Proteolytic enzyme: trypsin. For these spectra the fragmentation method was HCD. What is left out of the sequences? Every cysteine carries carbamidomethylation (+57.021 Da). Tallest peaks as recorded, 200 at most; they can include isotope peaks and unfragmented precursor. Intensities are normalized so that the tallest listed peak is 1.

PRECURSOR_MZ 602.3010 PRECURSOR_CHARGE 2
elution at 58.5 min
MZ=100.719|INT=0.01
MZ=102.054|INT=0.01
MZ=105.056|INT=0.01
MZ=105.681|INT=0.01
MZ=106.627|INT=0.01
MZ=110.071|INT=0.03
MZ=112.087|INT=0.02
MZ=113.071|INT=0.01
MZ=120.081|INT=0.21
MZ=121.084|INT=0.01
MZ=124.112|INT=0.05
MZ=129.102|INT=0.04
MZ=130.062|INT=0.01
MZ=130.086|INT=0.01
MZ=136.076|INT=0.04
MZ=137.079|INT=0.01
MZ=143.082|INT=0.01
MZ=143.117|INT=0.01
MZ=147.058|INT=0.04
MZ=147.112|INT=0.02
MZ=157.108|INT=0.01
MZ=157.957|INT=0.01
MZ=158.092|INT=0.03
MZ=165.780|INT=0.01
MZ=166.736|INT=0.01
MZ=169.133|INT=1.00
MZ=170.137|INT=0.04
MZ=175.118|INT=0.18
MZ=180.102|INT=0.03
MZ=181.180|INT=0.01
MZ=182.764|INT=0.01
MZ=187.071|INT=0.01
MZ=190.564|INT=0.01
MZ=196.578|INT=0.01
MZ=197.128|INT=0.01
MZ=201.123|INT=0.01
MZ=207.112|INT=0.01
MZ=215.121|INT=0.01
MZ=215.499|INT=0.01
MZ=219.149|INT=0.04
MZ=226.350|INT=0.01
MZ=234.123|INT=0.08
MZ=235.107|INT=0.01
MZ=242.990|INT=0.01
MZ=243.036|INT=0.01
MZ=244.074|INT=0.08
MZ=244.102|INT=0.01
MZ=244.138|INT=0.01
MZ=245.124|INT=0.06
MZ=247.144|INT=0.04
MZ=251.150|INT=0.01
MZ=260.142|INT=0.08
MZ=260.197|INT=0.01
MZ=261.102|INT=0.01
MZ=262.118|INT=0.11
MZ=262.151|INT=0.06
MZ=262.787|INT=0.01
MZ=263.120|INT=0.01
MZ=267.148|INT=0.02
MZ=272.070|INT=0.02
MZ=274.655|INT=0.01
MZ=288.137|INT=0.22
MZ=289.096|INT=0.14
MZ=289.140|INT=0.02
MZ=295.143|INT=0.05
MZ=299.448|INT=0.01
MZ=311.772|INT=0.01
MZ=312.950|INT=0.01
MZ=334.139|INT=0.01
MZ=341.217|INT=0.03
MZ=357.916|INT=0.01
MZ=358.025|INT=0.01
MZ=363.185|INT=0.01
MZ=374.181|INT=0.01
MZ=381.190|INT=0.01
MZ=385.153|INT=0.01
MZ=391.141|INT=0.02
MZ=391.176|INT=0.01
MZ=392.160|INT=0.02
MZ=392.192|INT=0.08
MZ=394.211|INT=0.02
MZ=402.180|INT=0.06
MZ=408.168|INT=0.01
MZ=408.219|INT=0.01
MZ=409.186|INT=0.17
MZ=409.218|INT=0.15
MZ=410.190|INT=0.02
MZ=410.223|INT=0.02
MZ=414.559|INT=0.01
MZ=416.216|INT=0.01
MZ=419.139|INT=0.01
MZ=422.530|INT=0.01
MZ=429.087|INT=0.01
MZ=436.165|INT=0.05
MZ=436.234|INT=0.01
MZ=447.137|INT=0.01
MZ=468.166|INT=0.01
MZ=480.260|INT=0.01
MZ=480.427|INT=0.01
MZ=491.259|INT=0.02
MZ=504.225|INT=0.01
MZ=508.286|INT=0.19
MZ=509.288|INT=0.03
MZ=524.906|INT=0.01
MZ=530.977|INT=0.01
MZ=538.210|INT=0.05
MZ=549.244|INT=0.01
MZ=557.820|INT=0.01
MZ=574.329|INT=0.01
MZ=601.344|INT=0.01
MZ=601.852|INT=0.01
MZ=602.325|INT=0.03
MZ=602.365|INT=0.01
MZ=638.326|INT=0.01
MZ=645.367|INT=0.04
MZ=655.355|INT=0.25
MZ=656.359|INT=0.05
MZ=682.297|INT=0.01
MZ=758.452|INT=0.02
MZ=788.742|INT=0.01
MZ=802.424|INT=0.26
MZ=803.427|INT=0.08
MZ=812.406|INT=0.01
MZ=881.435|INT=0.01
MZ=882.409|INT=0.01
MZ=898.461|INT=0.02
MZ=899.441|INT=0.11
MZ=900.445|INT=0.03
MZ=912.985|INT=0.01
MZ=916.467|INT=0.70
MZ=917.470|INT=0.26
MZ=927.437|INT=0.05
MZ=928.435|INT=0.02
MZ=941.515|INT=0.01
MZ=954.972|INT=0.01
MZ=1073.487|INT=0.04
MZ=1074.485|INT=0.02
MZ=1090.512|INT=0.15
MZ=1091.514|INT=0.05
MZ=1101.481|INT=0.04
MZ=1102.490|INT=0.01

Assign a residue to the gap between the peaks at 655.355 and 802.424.
The separation is 147.069, consistent with phenylalanine (F) at residue mass 147.068.

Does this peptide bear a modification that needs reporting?
Yes. To be listed: carbamylation on the N-terminus.

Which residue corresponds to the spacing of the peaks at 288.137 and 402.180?
It works out to 114.043, which fits asparagine (N) (residue mass 114.043).

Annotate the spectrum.
y1 = 175.118, y2 = 262.151, y3 = 409.218, y4 = 508.286, y5 = 655.355, y6 = 802.424, y7 = 916.467, b2 = 288.137, b3 = 402.180, b4 = 549.244, y1-H2O = 157.108, y1-NH3 = 158.092, y2-H2O = 244.138, y2-NH3 = 245.124, y3-NH3 = 392.192, y4-NH3 = 491.259, y5-NH3 = 638.326, y7-H2O = 898.461, y7-NH3 = 899.441, b3-NH3 = 385.153, a1 = 129.102, a2 = 260.142, a3 = 374.181, int(FS-CO) = 207.112, int(FV-CO) = 219.149, int(NF-CO) = 234.123, int(FS) = 235.107, int(FV) = 247.144, int(NF) = 262.118, int(FF-CO) = 267.148, int(FF) = 295.143, int(FFV) = 394.211, int(NFF) = 409.186, Imm-R-NH3 = 112.087, Imm-F = 120.081, Imm-F 13C = 121.084, int(NF) 13C = 263.120, b2 13C = 289.140, int(NFF) 13C = 410.190, y3 13C = 410.223, y4 13C = 509.288, y5 13C = 656.359, y6 13C = 803.427, y7-NH3 13C = 900.445, y7 13C = 917.470

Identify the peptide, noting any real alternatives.
(+43.01)-LMNFFVFSR
Probability: 99%

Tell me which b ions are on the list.
b2, b3 and b4.

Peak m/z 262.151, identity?
m/z 262.151 corresponds to y2, i.e. the last 2 residues (SR), charge 1+.

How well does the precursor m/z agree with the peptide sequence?
The calculated value is m/z 602.3026, and the resulting error is -2.7 ppm.

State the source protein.
Mesoderm-specific transcript homolog protein (MEST, Q5EB52), residues 207 to 215.